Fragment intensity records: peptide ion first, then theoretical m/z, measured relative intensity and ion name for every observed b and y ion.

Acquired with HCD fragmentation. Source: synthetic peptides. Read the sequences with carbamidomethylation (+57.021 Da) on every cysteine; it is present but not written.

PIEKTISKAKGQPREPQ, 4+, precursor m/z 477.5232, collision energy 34
1. (147.076, 1.000) = y1
2. (211.144, 0.170) = b2
3. (244.129, 0.350) = y2
4. (313.666, 0.030) = y5++
5. (340.187, 0.090) = b3
6. (409.226, 0.040) = y11+++
7. (468.282, 0.060) = b4
8. (470.254, 0.070) = y8++
9. (512.307, 0.050) = b14+++
10. (523.302, 0.100) = y14+++
11. (548.840, 0.050) = b10++
12. (555.321, 0.130) = b15+++
13. (566.316, 0.080) = y15+++
14. (569.329, 0.130) = b5
15. (569.820, 0.100) = y10++
16. (587.672, 0.060) = b16+++
17. (604.011, 0.080) = y16+++
18. (613.336, 0.340) = y11++
19. (626.326, 0.470) = y5
20. (669.878, 0.130) = y12++
21. (720.402, 0.220) = y13++
22. (784.449, 0.150) = y14++
23. (811.406, 0.180) = y7
24. (848.971, 0.060) = y15++
25. (939.501, 0.060) = y8
26. (1010.538, 0.050) = y9

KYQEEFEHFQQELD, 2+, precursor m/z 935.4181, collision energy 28
1. (134.045, 0.040) = y1
2. (247.129, 0.070) = y2
3. (292.166, 0.110) = b2
4. (376.171, 0.020) = y3
5. (420.224, 0.080) = b3
6. (504.230, 0.120) = y4
7. (546.243, 0.110) = b8++
8. (549.267, 0.060) = b4
9. (619.777, 0.090) = b9++
10. (632.289, 0.060) = y5
11. (661.288, 0.030) = y10++
12. (678.309, 0.080) = b5
13. (683.807, 0.250) = b10++
14. (747.836, 0.430) = b11++
15. (779.357, 0.040) = y6
16. (789.839, 0.050) = y12++
17. (812.357, 1.000) = b12++
18. (825.378, 0.070) = b6
19. (868.899, 0.540) = b13++
20. (916.416, 0.120) = y7
21. (954.420, 0.130) = b7
22. (1045.458, 0.040) = y8
23. (1091.479, 0.190) = b8
24. (1192.527, 0.030) = y9
25. (1238.548, 0.130) = b9
26. (1321.570, 0.020) = y10
27. (1366.606, 0.080) = b10
28. (1450.612, 0.020) = y11

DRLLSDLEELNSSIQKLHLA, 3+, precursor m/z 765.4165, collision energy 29
1. (203.139, 0.333) = y2
2. (340.198, 0.500) = y3
3. (471.748, 0.167) = b8++
4. (498.303, 0.167) = b4
5. (498.795, 0.333) = y9++
6. (536.269, 0.333) = b9++
7. (555.817, 0.333) = y10++
8. (592.812, 0.167) = b10++
9. (612.359, 0.167) = y11++
10. (649.833, 0.167) = b11++
11. (693.349, 0.333) = b12++
12. (700.362, 0.500) = b6
13. (709.436, 0.333) = y6
14. (813.446, 0.333) = b7
15. (822.520, 0.333) = y7
16. (909.552, 0.333) = y8
17. (942.489, 0.666) = b8
18. (978.026, 0.833) = b17++
19. (996.584, 0.333) = y9
20. (1046.555, 0.500) = b18++
21. (1071.532, 1.000) = b9
22. (1110.627, 0.333) = y10
23. (1184.616, 0.333) = b10